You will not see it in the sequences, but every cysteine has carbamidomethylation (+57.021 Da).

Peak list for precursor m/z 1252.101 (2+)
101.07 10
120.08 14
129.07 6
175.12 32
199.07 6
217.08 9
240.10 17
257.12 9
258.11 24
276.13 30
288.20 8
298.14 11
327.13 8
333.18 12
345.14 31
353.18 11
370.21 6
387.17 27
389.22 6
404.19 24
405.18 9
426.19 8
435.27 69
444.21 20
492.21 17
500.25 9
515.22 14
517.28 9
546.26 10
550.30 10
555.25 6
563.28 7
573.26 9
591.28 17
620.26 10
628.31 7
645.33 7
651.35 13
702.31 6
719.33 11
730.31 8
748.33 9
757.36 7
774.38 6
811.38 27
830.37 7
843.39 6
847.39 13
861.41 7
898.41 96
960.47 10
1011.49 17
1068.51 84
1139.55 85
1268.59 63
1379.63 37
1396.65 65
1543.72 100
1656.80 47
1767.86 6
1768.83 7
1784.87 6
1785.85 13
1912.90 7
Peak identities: 175.12 y(1)+ +R, 288.20 y(2)+ +I, 435.27 y(3)+ +F, 550.30 y(4)+ +D, 651.35 y(5)+ +T, 811.38 y(6)+ +C, 898.41 y(7)+ +S, 1011.49 y(8)+ +I, 1068.51 y(9)+ +G, 1139.55 y(10)+ +A, 1268.59 y(11)+ +E, 1396.65 y(12)+ +Q, 1543.72 y(13)+ +F, 1656.80 y(14)+ +L, 1784.87 y(15)+ +Q, 444.21 b(4)+, 591.28 b(5)+ +F, 719.33 b(6)+ +Q, 847.39 b(7)+ +Q, 960.47 b(8)+ +L, 1379.63 y(12)-NH3+, 298.14 b(3)-H2O+, 426.19 b(4)-H2O+, 573.26 b(5)-H2O+, 702.31 b(6)-NH3+, 830.37 b(7)-NH3+, 563.28 a(5)+, 129.07 internal-AG, 199.07 internal-SE-H2O, 217.08 internal-SE, 240.10 internal-EQ-H2O, 257.12 internal-QQ, 258.11 internal-EQ, 276.13 internal-QF, 327.13 internal-SEQ-H2O, 345.14 internal-SEQ, 370.21 internal-QQL, 389.22 internal-QLF, 404.19 internal-QFQ, 492.21 internal-SEQF, 517.28 internal-FQQL, 101.07 immonium Q, 120.08 immonium F
Top hit: VSEQFQQLFQEAGISCTDFIR (0.99)
Mods: only the fixed ones
Calculated mass: 2502.1849 Da
Explained intensity: 85%
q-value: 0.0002
Stretches of unproven order: V1-Q4

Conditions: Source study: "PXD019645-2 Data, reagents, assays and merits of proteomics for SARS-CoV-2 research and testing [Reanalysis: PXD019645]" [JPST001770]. The protein sample was treated with trypsin for digestion. Run on Orbitrap Fusion Lumos.